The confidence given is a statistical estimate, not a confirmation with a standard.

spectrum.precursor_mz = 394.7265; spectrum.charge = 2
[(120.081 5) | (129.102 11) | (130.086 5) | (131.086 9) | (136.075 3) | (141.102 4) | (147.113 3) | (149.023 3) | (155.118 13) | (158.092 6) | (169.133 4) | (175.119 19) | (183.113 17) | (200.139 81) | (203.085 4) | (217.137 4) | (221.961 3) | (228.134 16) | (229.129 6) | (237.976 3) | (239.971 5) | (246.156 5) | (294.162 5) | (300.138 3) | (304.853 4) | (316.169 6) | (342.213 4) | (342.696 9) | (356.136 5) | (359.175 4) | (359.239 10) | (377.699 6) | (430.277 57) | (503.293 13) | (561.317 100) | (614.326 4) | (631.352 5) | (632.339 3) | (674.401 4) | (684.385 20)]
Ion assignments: 158.092 [y1-NH3]; 175.119 [y1]; 200.139 [a2]; 203.085 [internal-MA]; 228.134 [b2]; 229.129 [y2-NH3]; 246.156 [y2]; 316.169 [internal-LMA]; 342.213 [y3-NH3]; 359.175 [b3]; 359.239 [y3]; 430.277 [y4]; 561.317 [y5]; 614.326 [b6]; 674.401 [y6]
Likeliest peptide: NLMALAR
Estimated probability: 99%
Other contenders: none found
Calculated monoisotopic mass: 787.4374 Da
Intensity explained: 66%
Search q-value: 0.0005
Organism: Homo sapiens
Measured neutral mass: 787.438 Da
Residues the ladder does not order: none

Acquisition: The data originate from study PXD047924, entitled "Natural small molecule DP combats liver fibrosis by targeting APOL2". This sample is of Homo sapiens origin. Experimental condition: strain: LX-2; material: hepatic stellate cells (live-cell labeling); comparison: 10 µM DP-PT probe versus no-probe control. Peptides were generated by digestion with trypsin. Spectra were recorded on Q Exactive using HCD fragmentation.